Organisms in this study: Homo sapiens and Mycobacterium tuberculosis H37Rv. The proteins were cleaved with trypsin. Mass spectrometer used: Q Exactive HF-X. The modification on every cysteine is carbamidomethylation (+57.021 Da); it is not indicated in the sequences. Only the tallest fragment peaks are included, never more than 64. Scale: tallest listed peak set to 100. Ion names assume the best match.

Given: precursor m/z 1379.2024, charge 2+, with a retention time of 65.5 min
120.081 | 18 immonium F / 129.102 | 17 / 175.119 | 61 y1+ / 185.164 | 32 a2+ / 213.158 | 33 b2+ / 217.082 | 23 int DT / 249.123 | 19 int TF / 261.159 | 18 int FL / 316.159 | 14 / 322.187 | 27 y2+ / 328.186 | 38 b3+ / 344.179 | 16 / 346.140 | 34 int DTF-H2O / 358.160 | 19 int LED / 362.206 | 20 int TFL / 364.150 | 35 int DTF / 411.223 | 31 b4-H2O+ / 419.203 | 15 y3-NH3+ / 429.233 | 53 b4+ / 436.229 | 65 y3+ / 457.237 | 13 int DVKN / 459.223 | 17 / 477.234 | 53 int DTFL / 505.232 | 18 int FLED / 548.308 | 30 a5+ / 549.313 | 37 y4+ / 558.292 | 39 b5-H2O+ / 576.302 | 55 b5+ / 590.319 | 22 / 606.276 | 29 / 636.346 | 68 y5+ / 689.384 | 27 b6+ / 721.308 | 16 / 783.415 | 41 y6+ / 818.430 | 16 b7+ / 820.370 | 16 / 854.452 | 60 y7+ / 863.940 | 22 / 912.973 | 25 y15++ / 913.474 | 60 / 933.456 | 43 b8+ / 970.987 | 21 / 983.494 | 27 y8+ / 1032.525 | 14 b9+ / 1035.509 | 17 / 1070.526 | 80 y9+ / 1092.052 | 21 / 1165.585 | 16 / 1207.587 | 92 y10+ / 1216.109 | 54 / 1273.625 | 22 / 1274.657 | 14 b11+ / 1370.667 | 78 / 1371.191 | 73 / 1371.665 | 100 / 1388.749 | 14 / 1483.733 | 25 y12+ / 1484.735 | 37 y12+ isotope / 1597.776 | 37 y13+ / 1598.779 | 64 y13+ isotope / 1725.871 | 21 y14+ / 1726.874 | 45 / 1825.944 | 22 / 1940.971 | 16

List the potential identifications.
{"LVDTFLEDVKNLYHSEAFSINFR": "very high, 99%"}

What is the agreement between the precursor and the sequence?
The theoretical value, m/z 1379.1978, yields a relative error of +3.4 ppm.

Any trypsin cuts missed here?
Yes; the enzyme missed 1, after K10.

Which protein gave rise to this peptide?
Alpha-1-antiproteinase (SERPINA1, P34955, Bos taurus), residues 148 to 170.